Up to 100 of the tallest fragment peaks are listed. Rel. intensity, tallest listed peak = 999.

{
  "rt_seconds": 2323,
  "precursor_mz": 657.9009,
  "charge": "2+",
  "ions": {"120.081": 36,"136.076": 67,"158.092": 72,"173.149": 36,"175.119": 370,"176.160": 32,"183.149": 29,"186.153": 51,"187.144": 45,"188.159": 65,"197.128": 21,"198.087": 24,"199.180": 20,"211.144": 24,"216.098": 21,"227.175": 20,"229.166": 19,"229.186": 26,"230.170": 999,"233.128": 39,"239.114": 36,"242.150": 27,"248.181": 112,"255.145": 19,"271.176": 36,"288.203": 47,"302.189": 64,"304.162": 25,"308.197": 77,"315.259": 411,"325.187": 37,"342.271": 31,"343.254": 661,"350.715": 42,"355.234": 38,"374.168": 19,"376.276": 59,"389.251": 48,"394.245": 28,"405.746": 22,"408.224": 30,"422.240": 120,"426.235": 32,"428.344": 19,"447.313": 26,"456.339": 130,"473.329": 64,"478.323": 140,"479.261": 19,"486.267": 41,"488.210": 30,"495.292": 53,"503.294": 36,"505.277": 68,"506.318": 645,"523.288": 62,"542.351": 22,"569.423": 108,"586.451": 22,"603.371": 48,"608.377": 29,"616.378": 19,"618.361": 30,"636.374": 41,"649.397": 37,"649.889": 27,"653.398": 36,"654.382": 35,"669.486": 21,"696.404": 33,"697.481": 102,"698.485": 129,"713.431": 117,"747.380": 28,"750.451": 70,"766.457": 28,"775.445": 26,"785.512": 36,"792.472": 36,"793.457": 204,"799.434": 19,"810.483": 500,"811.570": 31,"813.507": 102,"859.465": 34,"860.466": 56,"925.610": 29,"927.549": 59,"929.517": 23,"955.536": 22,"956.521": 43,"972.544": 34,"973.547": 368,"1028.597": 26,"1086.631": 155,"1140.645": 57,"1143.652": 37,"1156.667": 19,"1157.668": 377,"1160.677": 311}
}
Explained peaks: 175.119 [y_1 +R], 304.162 [y_2 +E], 859.465 [y_7], 972.544 [y_8 +L], 343.254 [b_1 +(+229.16)-L], 456.339 [b_2 +L], 569.423 [b_3 +L], 697.481 [b_4 +Q], 158.092 [y_1-NH3], 374.168 [y_3-NH3], 488.210 [y_4-NH3], 315.259 [a_1], 428.344 [a_2], 669.486 [a_4], 355.234 [internal LLQ], 230.170 [cleaved tag]
Interpretation: (+229.16)-LLLQINSER (secure, 98%)
Mods: a TMT 6/10/11-plex tag on the N-terminus; Theoretical neutral mass: 1313.7870 Da; Precursor error: +0.2 ppm; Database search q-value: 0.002; Measured neutral mass: 1313.787 Da; Stretches of unproven order: I5-S7
Apparently also in the isolation window: (+229.16)-LYPPLNTIR (2+, m/z 658.40): 288.203 [y_2], 389.251 [y_3], 503.294 [y_4], 506.318 [b_2], 603.371 [b_3], 616.378 [y_5], 713.431 [y_6], 810.483 [y_7], 813.507 [b_5], 927.549 [b_6], 973.547 [y_8], 1028.597 [b_7]

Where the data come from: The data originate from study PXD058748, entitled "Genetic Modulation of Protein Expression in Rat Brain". The specimen is from Rattus norvegicus. Conditions of this sample: material: whole brain. Digestion protease: trypsin. Note that the data were acquired on Orbitrap Fusion with HCD fragmentation.